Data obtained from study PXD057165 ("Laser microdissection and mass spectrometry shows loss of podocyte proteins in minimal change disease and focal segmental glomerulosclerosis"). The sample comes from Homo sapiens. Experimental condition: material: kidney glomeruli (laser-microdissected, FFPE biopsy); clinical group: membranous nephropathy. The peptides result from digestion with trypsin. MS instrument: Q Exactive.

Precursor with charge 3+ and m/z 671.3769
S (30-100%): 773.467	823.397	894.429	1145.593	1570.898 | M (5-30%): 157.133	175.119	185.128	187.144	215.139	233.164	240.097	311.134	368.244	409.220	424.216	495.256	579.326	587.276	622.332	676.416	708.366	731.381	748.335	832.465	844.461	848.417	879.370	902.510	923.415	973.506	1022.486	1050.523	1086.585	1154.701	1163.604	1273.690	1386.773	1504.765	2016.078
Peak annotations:
m/z 175.119: y1 +R
m/z 676.416: y6
m/z 773.467: y7 +P
m/z 902.510: y8 +E
m/z 1145.593: y10 +DQ
m/z 1273.690: y11 +K
m/z 1386.773: y12 +L
m/z 1570.898: y14 +AL
m/z 240.097: b2-H2O
m/z 311.134: b3-H2O
m/z 424.216: b4-H2O
m/z 495.256: b5-H2O
Potential peptides:
* EQAIALLKDQEPGAFIIR (90%)
Modifications: none; Chemical formula: C91H150N24O27; Monoisotopic mass: 2011.1102 Da; Precursor error: -0.7 ppm; Bond coverage: 8 of 17; Observed mass: 2011.109 Da; Order taken from the database: E1-I4, A5-L6, D9-Q10, G13-I17